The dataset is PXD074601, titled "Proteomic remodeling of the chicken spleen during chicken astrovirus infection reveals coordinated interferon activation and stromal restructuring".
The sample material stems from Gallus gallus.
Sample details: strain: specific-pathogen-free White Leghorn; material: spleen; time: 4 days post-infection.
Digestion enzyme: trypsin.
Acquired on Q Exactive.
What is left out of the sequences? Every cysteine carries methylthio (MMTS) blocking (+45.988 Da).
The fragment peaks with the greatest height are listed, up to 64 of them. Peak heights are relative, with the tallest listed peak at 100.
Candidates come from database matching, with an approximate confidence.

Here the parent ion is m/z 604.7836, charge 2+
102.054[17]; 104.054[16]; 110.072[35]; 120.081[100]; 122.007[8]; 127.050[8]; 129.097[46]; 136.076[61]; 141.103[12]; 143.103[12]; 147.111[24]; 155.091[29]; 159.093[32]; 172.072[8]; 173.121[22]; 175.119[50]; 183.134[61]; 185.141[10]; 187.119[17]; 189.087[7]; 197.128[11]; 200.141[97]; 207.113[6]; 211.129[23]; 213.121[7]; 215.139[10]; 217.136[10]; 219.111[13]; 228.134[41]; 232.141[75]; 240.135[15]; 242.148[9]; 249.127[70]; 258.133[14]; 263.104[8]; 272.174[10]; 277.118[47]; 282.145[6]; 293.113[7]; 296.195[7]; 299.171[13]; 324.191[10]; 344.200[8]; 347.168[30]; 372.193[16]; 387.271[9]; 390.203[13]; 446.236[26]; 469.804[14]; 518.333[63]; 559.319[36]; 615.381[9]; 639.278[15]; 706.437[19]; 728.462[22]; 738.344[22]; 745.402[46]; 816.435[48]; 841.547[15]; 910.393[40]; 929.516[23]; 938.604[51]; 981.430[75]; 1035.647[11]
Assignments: 104.05 = immonium M | 175.12 = y1 | 200.14 = a2 | 228.13 = b2 | 242.15 = internal LAG | 282.15 = b3-NH3 | 299.17 = b3 | 639.28 = y5 | 738.34 = y6 | 910.39 = y8 | 981.43 = y9
Peptide call: NLAGDVCAIMR
Confidence in the match: very strong
Elemental formula: C48H85N15O15S3
Monoisotopic mass: 1207.5512 Da
Error: +1.2 ppm
Bonds covered: 5 of 10
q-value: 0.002
Species: Gallus gallus
Precursor neutral mass: 1207.553 Da
Order not shown by the fragments: N1-L2, G4-D5, C7-M10